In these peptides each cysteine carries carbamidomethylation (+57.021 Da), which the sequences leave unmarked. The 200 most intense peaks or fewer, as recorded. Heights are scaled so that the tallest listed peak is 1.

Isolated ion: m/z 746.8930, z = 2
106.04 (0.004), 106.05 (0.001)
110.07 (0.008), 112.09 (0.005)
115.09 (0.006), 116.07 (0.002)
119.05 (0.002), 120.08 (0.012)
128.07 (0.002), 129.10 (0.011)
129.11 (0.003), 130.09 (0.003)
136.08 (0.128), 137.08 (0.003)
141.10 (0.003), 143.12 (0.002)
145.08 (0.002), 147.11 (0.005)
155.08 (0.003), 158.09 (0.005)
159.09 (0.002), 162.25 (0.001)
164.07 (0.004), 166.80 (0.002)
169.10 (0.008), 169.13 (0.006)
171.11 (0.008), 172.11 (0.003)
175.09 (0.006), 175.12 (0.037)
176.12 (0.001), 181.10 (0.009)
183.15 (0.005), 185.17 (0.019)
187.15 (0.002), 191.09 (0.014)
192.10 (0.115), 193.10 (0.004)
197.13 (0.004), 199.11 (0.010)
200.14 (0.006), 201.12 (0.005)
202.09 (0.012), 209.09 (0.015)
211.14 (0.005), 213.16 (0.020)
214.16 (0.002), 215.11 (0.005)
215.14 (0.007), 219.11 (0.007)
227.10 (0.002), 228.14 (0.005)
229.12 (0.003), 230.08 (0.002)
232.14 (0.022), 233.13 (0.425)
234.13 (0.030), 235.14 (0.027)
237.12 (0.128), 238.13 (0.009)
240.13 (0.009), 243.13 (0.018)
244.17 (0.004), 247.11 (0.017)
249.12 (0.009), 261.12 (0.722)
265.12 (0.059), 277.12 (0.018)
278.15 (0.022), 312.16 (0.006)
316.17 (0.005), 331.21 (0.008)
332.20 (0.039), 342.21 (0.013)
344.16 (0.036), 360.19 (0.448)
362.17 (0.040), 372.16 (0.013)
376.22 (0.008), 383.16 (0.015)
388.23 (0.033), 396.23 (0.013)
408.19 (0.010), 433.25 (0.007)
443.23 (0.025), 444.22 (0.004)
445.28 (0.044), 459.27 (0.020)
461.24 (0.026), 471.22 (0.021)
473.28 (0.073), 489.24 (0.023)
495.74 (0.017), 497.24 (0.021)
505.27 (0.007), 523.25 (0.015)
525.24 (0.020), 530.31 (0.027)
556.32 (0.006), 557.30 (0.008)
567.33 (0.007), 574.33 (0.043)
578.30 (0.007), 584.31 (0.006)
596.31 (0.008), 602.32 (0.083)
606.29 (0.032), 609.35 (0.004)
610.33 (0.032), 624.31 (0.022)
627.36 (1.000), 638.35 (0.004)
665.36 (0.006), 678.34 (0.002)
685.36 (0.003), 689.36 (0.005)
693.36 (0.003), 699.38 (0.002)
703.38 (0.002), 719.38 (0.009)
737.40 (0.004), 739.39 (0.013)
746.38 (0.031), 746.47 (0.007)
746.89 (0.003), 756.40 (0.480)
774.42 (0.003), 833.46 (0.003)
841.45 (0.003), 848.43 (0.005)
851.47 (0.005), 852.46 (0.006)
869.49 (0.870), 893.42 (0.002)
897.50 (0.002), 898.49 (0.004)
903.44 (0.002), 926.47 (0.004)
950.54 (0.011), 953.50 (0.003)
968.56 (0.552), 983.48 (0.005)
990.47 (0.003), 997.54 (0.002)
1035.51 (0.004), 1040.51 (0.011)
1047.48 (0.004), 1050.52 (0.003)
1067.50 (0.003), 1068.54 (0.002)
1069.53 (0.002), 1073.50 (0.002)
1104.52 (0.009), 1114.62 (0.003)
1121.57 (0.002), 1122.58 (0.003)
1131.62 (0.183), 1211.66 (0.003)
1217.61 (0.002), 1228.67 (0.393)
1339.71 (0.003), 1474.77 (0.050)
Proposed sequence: YTPYVIEPAAGVGR (near certain)
Elemental formula: C69H105N17O20
Error: -0.5 ppm
Protein match: Glycine--tRNA ligase (glyQS, A0ABY3Z8X4)
Residues the ladder does not order: none
Ion assignments:
imm(R-NH3) 112.09
imm(R) 129.11
imm(Y) 136.08
imm(Y) isotope 137.08
int(PA-CO) 141.10
y1-NH3 158.09
int(PA) 169.10
int(TP-CO) 171.11
y1 175.12
y1 isotope 176.12
int(TP-H2O) 181.10
int(VI-CO) 185.17
int(TP) 199.11
int(EP-H2O) 209.09
int(VI) 213.16
int(VI) isotope 214.16
y2-NH3 215.11
int(IE-CO) 215.14
int(EP) 227.10
int(AGV) 228.14
y2 232.14
int(PY-CO) 233.13
int(PY-CO) isotope 234.13
a2 237.12
a2 isotope 238.13
int(PAA) 240.13
int(IE) 243.13
b2-H2O 247.11
int(PY) 261.12
b2 265.12
y3 331.21
int(VIE) 342.21
b3-H2O 344.16
int(PYV) 360.19
b3 362.17
int(YVI) 376.22
y4 388.23
int(PAAGV) 396.23
y5 459.27
int(TPYV) 461.24
int(PYVI) 473.28
a4 497.24
int(YVIE) 505.27
b4 525.24
y6 530.31
a5 596.31
int(PYVIE) 602.32
b5-H2O 606.29
y7-NH3 610.33
b5 624.31
y7 627.36
y13++ 665.36
int(PYVIEP) 699.38
b6-H2O 719.38
p++ 746.89
y8 756.40
b7-H2O 848.43
y9-H2O 851.47
y9-NH3 852.46
y9 869.49
y10-H2O 950.54
y10 968.56
y11 1131.62
y12 1228.67

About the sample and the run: This sample is of Streptomyces rimosus subsp. rimosus origin. Cleaved with trypsin. Spectra from Q Exactive HF. Fragment peaks have been charge-reduced to 1+ wherever their charge could be determined.